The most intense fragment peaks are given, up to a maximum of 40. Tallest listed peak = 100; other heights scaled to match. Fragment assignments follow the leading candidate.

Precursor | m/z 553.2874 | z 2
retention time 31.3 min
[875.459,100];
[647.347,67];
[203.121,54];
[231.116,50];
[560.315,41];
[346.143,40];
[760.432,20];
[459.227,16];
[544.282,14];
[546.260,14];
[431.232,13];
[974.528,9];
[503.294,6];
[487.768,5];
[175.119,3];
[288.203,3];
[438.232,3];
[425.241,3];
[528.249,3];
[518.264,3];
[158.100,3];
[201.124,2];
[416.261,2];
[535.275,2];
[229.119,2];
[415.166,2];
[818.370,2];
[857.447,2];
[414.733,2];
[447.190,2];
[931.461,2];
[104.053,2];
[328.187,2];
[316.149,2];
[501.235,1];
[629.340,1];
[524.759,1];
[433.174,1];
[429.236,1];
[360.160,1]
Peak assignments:
- y1 +R, 175.119
- y2 +L, 288.203
- y3 +Q, 416.261
- y4 +S, 503.294
- y5 +G, 560.315
- y6 +S, 647.347
- y7 +L, 760.432
- y8 +D, 875.459
- y8 2+, 438.232
- y9 +V, 974.528
- y9 2+, 487.768
- b2 +MV, 231.116
- b3 +D, 346.143
- b4 +L, 459.227
- b5 +S, 546.260
- b8 +GSQ, 818.370
- b9 +L, 931.461
- y6-H2O, 629.340
- y8-H2O, 857.447
- b5-H2O, 528.249
- a2, 203.121
- a4, 431.232
- a5, 518.264
- parent-H2O 2+, 544.282
- int LS, 201.124
- int DL, 229.119
- int DLS, 316.149
- int VDL, 328.187
- immonium M, 104.053
Candidates:
- MVDLSGSQLR - confident, 99%
Calculated mass: 1104.5597 Da
Precursor error: +0.5 ppm
Intensity explained: 96%
Bonds covered: 9 of 9
Neutral mass: 1104.560 Da

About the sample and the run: Sample conditions: run type: standard. The data were collected using HCD fragmentation. Source: synthetic peptides.